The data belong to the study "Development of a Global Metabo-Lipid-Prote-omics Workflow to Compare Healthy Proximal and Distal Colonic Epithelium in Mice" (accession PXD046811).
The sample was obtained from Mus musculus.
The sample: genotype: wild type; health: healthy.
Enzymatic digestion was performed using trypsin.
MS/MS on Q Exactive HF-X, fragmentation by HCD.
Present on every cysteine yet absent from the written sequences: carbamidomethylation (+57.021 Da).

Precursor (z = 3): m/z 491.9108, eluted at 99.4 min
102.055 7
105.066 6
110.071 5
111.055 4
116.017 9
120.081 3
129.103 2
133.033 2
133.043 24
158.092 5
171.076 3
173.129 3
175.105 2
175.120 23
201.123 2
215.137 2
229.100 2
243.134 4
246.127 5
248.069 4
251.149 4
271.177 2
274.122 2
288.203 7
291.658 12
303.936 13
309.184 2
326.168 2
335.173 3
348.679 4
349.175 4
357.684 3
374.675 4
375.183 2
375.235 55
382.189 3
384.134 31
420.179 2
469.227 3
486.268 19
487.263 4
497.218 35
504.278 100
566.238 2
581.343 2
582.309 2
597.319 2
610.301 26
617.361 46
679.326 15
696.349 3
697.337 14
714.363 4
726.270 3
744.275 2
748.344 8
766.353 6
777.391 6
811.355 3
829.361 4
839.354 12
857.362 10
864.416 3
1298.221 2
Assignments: [(504.278, "y_4"), (375.235, "y_3"), (617.361, "y_5"), (497.218, "b_4"), (384.134, "b_3"), (610.301, "b_5"), (133.043, "imm. C(cam)"), (175.120, "y_1"), (486.268, "y_4-H2O"), (679.326, "b_6-H2O"), (697.337, "b_6"), (839.354, "b_7-H2O"), (857.362, "b_7"), (288.203, "y_2"), (102.055, "imm. E"), (777.391, "y_6"), (110.071, "imm. H"), (158.092, "y_1-NH3"), (246.127, "internal-CL-CO"), (251.149, "internal-HL"), (243.134, "internal-LE"), (248.069, "internal-SC"), (864.416, "y_7"), (382.189, "internal-MHL"), (173.129, "internal-LS-CO"), (274.122, "internal-CL"), (582.309, "a_5"), (201.123, "internal-LS"), (271.177, "y_2-NH3"), (309.184, "y_5++"), (215.137, "internal-LE-CO"), (420.179, "b_7-H2O++")]
Sequence: DMHLLSCLESLR
Confidence: 99%
Next best: none
Formula: C61H104N18O20S2; Monoisotopic mass: 1472.7116 Da; Precursor mass error: -0.7 ppm; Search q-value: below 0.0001; Protein: Protein diaphanous homolog 1 (Diaph1, O08808); Protein's organism: Mus musculus; Precursor neutral mass: 1472.711 Da; Order not fixed by the main ion series: D1-H3